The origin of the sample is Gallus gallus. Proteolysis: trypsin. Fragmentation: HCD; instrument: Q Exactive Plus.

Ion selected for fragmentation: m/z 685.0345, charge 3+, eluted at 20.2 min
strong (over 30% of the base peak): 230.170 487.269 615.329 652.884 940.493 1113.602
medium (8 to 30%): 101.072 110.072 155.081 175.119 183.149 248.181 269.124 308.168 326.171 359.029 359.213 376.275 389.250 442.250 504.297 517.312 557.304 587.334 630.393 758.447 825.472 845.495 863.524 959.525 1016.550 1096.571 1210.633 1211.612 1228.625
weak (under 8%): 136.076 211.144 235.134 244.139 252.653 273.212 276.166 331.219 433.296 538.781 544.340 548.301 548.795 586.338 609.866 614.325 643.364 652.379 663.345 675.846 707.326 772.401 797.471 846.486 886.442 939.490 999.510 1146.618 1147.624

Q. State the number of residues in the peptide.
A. Length: 16 residues.

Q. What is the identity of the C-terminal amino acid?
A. The residue is arginine (R).

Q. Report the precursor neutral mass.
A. A neutral mass of 2052.082 Da follows from (m/z − 1.00728) × 3.

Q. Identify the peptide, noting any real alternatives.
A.
1) [TMT6plex]-EQQPLDPGNSQLQLTR - near certain, 99%

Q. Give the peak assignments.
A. 175.12 (y(1)); 276.17 (y(2)); 389.25 (y(3)); 517.31 (y(4)); 630.39 (y(5)); 758.45 (y(6)); 959.53 (y(8)); 1016.55 (y(9)); 1113.60 (y(10)); 557.30 (y(10)++); 1228.63 (y(11)); 359.21 (b(1)); 487.27 (b(2)); 615.33 (b(3)); 825.47 (b(5)); 940.49 (b(6)); 1096.57 (y(10)-NH3); 548.30 (y(10)-H2O++); 548.80 (y(10)-NH3++); 1211.61 (y(11)-NH3); 331.22 (a(1)); 587.33 (a(3)); 797.47 (a(5)); 155.08 (int. PG); 183.15 (int. PL-CO); 211.14 (int. PL); 269.12 (int. PGN); 326.17 (int. PLD); 101.07 (immonium Q); 230.17 (cleaved tag)

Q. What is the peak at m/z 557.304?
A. m/z 557.304, ion y(10)++, the last 10 residues (PGNSQLQLTR), charge 2+.

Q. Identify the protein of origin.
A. Golgi integral membrane protein 4-like (LOC419409, A0A8V0ZDV9), residues 236 to 251.

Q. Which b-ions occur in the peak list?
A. b1, b2, b3, b5 and b6.